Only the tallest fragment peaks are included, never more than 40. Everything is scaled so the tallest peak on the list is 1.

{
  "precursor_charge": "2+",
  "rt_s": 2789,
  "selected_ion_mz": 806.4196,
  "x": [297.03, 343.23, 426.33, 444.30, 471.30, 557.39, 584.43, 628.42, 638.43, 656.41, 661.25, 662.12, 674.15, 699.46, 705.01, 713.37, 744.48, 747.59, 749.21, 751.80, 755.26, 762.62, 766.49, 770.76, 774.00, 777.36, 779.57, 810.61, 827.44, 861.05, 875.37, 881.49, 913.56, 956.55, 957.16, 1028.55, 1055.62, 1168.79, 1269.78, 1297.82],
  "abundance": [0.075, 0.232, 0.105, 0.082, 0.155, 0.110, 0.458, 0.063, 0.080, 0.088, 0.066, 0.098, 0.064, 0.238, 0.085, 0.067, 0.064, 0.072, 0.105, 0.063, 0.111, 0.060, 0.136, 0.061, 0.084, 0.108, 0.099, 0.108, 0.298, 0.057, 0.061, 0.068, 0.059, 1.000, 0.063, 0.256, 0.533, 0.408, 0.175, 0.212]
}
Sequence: (fo)-SAKELVEQDIQPAR
Confidence: likely, 70%
Alternatives: S(fo)AKELVEQDIQPAR [long shot, 20%]
Too few site-determining ions to place the modification firmly.
Fragment matches, taking the likeliest candidate:
343.23  y3
426.33  b4-H2O
444.30  b4
471.30  y4
557.39  b5
584.43  y5
628.42  a6
638.43  b6-H2O
656.41  b6
699.46  y6
713.37  y12++
749.21  y13++
827.44  y7
913.56  b8
956.55  y8
1028.55  b9
1055.62  y9
1168.79  y10
1269.78  b11
1297.82  y11

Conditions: Organisms in this study: Mus musculus and Rattus norvegicus. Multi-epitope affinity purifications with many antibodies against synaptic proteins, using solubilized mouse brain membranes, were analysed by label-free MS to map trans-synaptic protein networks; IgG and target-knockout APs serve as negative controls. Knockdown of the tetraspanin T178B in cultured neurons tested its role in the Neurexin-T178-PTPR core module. The proteins underwent trypsin digestion. These are CID spectra. Low-resolution MS/MS; allow 0.5 m/z on fragment masses.